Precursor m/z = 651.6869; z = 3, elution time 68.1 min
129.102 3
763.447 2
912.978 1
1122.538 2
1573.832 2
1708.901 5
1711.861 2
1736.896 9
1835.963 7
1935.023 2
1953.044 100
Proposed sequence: KLFNLSKEDDVRQYVV
Match probability: 0.90
Alternative assignments: none
Modifications: none | Formula: C88H141N23O27 | Calculated mass: 1952.0367 Da | Explained intensity: 97% | Bonds covered: 7 of 15 | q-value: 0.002 | Protein's organism: Homo sapiens
Assigned peaks: 763.45 [y6], 912.98 [y15^2+], 1122.54 [y9], 1573.83 [b13], 1708.90 [a14], 1711.86 [y14], 1736.90 [b14], 1835.96 [b15], 1953.04 [parent]

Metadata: This one is from Homo sapiens. Experimental condition: run type: fraction series; strain: SK-N-MC expressing HLA-A*02:01; material: cells; health: Ewing sarcoma; treatment: untreated; extract: HLA class I peptides (bb7.2 immunoprecipitation); fraction: 5. Sample preparation did not include digestion with a protease. Mass spectrometer: Orbitrap Fusion.